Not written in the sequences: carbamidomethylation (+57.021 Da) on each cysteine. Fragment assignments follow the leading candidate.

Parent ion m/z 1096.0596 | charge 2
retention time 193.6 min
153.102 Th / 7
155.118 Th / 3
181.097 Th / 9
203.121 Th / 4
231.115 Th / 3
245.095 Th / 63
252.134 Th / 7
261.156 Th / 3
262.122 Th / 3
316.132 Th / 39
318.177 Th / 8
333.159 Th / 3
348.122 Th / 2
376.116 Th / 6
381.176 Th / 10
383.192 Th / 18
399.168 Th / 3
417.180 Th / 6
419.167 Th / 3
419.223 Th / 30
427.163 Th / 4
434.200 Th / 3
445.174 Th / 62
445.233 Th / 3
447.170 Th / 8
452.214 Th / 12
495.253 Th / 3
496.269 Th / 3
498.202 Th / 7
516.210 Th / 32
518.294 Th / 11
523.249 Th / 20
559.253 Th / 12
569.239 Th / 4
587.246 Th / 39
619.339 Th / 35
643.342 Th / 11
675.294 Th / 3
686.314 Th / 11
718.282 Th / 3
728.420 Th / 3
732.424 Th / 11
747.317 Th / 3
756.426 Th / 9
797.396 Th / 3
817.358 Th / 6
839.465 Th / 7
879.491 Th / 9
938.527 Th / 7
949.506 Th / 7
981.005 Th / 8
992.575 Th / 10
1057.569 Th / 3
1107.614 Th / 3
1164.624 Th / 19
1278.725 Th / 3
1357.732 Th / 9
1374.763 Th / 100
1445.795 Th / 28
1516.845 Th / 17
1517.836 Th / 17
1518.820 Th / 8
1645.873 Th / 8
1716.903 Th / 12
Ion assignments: 203.121 (a_2+); 231.115 (b_2+); 245.095 (int. PM(ox)); 261.156 (y_2+); 316.132 (int. PM(ox)A); 318.177 (y_3+); 348.122 (int. M(ox)AE); 383.192 (int. PLGD); 419.223 (y_4+); 445.174 (int. PM(ox)AE); 447.170 (int. MPM(ox)A); 516.210 (int. PM(ox)AEA); 518.294 (y_5+); 587.246 (int. PM(ox)AEAA); 619.339 (y_6+); 643.342 (int. PLGDLF); 732.424 (y_7+); 817.358 (b_8+); 879.491 (y_8+); 981.005 (y_19++); 992.575 (y_9+); 1107.614 (y_10+); 1164.624 (y_11+); 1357.732 (y_13-NH3+); 1374.763 (y_13+); 1445.795 (y_14+); 1516.845 (y_15+); 1517.836 (y_15+ isotope); 1645.873 (y_16+); 1716.903 (y_17+)
Candidate: VMPM(ox)AEAAPLGDLFITVTGNK
Confidence in the match: very strong
PTMs: oxidation on M4
Precursor mass error: -0.8 ppm
Intensity explained: 76%
Cleavages seen: 16 of 20

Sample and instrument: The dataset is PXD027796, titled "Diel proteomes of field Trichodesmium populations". Conditions of this sample: organism: Trichodesmium; material: colonies of mixed morphology; setting: open ocean surface, subtropical Atlantic; extract: SDS protein extract, tryptic digest. The proteins were cleaved with trypsin. The mass spectrometer was Q Exactive HF.